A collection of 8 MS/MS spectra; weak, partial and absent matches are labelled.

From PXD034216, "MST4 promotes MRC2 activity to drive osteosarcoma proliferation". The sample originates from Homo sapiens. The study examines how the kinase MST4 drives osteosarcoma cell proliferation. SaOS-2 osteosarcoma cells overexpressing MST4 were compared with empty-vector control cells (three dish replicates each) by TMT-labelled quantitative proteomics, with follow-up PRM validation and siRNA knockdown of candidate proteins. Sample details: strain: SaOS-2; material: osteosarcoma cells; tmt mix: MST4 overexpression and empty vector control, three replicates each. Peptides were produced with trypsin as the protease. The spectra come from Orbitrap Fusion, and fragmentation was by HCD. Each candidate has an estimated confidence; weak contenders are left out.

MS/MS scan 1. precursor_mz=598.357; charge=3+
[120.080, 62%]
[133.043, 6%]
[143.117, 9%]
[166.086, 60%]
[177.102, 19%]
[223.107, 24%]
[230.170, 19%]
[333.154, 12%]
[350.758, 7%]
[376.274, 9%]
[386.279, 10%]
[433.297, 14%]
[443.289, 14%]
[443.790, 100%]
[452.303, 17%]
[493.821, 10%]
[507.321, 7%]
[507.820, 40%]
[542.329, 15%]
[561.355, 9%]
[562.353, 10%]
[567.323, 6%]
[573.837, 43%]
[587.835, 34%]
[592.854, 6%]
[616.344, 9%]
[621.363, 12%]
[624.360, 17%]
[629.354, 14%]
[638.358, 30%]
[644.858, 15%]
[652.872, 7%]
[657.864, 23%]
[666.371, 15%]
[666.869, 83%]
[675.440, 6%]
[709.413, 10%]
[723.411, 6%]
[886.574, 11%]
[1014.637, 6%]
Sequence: none found
Measured neutral mass: 1792.049 Da

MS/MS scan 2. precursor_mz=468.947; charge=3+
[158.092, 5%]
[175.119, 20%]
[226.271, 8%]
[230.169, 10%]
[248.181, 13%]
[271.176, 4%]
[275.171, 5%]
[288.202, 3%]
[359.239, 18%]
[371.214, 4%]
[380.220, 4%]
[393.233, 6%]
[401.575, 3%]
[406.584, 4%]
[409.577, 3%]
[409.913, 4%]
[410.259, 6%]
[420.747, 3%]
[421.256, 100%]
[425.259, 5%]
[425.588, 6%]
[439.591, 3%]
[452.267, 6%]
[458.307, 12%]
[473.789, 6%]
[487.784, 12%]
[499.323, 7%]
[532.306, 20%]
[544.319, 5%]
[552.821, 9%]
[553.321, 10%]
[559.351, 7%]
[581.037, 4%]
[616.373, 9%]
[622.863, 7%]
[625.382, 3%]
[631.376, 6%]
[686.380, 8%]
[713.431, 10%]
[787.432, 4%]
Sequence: unknown
Measured neutral mass: 1403.819 Da

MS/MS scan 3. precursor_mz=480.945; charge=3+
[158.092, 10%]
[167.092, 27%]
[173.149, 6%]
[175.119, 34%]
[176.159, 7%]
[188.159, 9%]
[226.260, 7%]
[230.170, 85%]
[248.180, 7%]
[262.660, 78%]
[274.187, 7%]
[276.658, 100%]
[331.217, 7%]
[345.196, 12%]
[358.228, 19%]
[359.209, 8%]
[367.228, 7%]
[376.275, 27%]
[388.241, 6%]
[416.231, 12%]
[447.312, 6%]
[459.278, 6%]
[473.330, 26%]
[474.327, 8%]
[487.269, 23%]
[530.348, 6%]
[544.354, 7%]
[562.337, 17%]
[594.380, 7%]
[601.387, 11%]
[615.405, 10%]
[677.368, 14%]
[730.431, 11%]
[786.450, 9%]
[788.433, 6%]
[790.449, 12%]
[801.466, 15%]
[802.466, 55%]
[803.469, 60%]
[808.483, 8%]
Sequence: not identified
Measured neutral mass: 1439.813 Da

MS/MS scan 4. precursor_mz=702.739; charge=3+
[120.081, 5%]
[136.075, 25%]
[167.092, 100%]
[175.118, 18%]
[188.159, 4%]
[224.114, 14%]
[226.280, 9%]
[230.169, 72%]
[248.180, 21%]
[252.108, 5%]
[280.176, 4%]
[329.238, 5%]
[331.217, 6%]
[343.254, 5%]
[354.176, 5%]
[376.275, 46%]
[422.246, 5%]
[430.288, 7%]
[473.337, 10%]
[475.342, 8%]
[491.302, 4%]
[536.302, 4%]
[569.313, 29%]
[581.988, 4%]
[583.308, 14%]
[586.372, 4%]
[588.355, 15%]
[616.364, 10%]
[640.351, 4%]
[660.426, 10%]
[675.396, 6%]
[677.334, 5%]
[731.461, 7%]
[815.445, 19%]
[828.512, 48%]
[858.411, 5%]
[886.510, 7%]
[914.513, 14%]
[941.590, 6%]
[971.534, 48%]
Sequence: unknown
Measured neutral mass: 2105.195 Da

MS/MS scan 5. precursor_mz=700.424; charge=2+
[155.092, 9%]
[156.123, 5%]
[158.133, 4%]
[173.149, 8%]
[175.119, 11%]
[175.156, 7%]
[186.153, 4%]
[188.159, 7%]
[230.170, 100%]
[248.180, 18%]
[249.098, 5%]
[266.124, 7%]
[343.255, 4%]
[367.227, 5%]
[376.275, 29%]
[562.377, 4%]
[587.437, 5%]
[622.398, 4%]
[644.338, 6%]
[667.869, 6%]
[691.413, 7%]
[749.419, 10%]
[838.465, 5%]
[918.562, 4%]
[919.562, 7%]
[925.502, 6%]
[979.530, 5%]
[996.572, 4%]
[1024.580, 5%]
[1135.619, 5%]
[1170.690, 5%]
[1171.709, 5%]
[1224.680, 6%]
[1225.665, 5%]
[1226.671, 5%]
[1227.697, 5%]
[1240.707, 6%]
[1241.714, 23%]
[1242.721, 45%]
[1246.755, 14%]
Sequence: unassigned
Measured neutral mass: 1398.833 Da

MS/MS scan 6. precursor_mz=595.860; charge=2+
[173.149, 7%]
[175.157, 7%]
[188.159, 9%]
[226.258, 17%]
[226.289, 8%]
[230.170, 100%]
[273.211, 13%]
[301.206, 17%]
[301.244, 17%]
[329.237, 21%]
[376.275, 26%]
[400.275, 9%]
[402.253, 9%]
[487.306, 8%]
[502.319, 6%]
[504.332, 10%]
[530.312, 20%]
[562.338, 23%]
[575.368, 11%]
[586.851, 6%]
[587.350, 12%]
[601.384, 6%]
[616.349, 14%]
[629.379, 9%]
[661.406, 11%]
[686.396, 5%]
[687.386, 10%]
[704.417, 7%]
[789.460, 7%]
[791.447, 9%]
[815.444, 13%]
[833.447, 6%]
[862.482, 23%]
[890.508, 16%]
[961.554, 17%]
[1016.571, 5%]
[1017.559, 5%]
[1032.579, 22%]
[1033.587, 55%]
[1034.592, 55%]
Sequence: [+229.1629]-VASEAQK[+229.1629]
Certainty: high, 90%
Next best: none
Molecular formula: C46[13C]8H93N11[15N]2O16
Bonds covered: 6 of 6
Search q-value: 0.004
Measured neutral mass: 1189.705 Da
Residues whose order the peaks leave open: none
Assigned peaks: 376.28 = y1 +K[+229.1629], 504.33 = y2 +Q, 575.37 = y3 +A, 704.42 = y4 +E, 791.45 = y5 +S, 862.48 = y6 +A, 329.24 = b1 +[+229.1629]-V, 400.28 = b2 +A, 487.31 = b3 +S, 616.35 = b4 +E, 687.39 = b5 +A, 815.44 = b6 +Q, 686.40 = y4-H2O, 301.24 = a1, 586.85 = p-H2O 2+, 587.35 = p-NH3 2+, 230.17 = cleaved tag

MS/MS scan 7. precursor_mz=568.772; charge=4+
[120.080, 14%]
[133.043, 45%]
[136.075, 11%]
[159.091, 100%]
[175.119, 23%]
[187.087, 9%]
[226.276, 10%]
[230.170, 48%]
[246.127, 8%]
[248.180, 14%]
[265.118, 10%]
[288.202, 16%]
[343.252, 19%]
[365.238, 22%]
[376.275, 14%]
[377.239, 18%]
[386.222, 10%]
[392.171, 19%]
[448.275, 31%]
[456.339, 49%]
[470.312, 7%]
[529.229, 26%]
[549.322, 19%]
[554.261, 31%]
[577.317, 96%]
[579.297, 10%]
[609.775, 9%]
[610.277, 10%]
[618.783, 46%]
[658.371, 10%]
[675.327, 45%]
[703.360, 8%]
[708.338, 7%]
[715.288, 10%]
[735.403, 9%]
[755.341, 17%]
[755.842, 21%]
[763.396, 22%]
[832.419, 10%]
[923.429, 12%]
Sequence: unknown
Measured neutral mass: 2271.059 Da

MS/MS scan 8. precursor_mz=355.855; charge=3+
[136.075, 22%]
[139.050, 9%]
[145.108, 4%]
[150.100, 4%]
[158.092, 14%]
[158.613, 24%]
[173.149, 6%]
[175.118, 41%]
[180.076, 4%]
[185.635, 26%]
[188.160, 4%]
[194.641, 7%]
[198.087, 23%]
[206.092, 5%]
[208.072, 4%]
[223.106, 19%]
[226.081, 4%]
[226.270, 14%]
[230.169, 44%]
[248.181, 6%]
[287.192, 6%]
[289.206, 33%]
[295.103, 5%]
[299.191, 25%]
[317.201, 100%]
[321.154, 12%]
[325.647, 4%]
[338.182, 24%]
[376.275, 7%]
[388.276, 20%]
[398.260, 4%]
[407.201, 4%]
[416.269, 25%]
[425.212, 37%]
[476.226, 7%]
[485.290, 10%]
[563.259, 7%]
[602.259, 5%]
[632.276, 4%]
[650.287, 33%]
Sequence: none found
Measured neutral mass: 1064.543 Da